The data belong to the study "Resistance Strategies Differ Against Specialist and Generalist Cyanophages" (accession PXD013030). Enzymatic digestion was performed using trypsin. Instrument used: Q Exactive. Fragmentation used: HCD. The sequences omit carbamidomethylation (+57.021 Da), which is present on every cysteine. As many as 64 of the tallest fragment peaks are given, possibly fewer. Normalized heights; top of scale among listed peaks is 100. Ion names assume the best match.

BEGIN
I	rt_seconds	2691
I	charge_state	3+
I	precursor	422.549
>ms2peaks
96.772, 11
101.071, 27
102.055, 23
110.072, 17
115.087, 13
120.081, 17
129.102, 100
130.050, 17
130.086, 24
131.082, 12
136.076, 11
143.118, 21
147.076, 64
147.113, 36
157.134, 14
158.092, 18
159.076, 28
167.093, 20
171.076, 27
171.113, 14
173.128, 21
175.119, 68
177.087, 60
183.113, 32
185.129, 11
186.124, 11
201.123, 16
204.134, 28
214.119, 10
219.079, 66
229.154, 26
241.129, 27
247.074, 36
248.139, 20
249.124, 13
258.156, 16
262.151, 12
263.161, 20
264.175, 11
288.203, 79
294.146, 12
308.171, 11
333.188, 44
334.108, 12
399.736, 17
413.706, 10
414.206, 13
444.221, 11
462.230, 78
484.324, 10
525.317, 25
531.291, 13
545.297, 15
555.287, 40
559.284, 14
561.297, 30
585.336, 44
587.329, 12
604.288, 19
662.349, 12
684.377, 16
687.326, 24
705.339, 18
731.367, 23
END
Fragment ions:
ion	m/z
y1 +R	175.12
y2 +S	262.15
y3 +A	333.19
y4 +E	462.23
y5 +V	561.30
y6 +T	662.35
b6	604.29
b7 +T	705.34
y1-NH3	158.09
y4-H2O	444.22
b7-H2O	687.33
imm. E	102.06
Suggested sequence: KTDTSATVEASR
Conf.: 0.99
Modifications: none | Chemical formula: C50H88N16O22 | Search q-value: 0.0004 | Order not shown by the fragments: K1-A6